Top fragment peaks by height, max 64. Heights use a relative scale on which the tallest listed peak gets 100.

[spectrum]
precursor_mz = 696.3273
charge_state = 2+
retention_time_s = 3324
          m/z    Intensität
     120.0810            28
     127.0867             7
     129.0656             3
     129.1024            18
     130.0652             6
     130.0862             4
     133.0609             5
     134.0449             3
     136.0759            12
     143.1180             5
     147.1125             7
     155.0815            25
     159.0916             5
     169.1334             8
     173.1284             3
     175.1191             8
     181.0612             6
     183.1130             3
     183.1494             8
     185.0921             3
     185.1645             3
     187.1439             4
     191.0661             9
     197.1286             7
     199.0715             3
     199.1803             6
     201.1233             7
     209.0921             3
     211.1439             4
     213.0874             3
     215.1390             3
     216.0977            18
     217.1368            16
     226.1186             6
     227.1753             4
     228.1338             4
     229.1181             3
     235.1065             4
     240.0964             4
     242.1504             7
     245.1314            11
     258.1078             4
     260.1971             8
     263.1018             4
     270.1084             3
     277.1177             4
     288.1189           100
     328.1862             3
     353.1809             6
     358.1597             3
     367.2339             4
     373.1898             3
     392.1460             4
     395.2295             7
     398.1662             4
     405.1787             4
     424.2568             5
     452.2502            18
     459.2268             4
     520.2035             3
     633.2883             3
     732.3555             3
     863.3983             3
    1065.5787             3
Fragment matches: {"134.0449": "y1+", "191.0661": "y2+", "288.1189": "y3+", "245.1314": "b2+", "459.2268": "b4+", "863.3983": "b7+", "270.1084": "y3-H2O+", "398.1662": "y4-H2O+", "217.1368": "a2+", "328.1862": "internal LVD", "392.1460": "internal DFE", "405.1787": "internal FEQ", "520.2035": "internal DFEQ", "120.0810": "imm(F)"}
Suggested sequence: MLVDFEQLQPGD 99%
Modifications: none | Theoretical neutral mass: 1390.6439 Da | Backbone bonds with an ion: 6 of 11 | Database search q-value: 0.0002 | Source protein: Enoyl-[acyl-carrier-protein] reductase, mitochondrial (Mecr, Q9DCS3) | Organism: Mus musculus

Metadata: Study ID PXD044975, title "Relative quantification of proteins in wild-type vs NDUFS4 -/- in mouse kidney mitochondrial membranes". Origin (species): Mus musculus. Conditions of this sample: material: kidney mitochondrial membranes; genotype: wild type; health: healthy; time: age 4-5 weeks. Digest: trypsin. Instrument used: Q Exactive HF. Fragmentation used: HCD.